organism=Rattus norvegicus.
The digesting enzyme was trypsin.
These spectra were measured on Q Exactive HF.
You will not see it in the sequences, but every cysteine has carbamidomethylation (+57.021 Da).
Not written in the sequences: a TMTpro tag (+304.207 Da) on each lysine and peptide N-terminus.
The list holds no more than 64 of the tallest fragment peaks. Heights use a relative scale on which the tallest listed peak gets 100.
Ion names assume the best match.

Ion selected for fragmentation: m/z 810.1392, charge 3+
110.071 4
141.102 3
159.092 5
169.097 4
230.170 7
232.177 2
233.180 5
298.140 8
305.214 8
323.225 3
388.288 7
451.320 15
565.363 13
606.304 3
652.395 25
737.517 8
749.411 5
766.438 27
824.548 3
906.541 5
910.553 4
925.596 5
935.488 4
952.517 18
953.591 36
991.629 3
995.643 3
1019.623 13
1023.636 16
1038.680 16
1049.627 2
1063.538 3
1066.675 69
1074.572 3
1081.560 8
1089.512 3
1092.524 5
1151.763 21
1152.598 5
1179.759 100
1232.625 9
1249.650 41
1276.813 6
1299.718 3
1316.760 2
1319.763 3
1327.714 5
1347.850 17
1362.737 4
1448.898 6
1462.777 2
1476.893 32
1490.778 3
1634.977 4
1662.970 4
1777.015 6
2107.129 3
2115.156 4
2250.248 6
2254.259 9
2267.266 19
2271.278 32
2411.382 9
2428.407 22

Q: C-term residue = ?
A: Lysine, symbol K.

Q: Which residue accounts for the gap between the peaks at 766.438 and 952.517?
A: It works out to 186.079, which fits tryptophan (W) (residue mass 186.079).

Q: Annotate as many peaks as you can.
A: 141.102 (internal-PA-CO), 159.092 (immonium W), 169.097 (internal-PA), 298.140 (internal-PAE), 305.214 (intact tag), 451.320 (y1), 565.363 (y2), 652.395 (y3), 737.517 (b1), 749.411 (y4-NH3), 766.438 (y4), 824.548 (b2), 925.596 (a3), 935.488 (y5-NH3), 952.517 (y5), 953.591 (b3), 1038.680 (a4), 1066.675 (b4), 1081.560 (y6), 1151.763 (a5), 1152.598 (y7), 1179.759 (b5), 1232.625 (y8-NH3), 1249.650 (y8), 1276.813 (b6), 1347.850 (b7), 1362.737 (y9), 1448.898 (a8), 1476.893 (b8), 1634.977 (a9), 1662.970 (b9), 1777.015 (b10), 2428.407 (parent)

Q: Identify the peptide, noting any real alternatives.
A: KSELLPAEWNSNK - confident, 99%

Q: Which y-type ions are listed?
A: y1, y2, y3, y4, y5, y6, y7, y8 and y9.

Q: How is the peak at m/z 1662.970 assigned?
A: It is b9 at m/z 1662.970: the first 9 residues (KSELLPAEW), charge 1+.

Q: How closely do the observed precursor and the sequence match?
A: The error is +0.6 ppm, given a calculated m/z of 810.1387.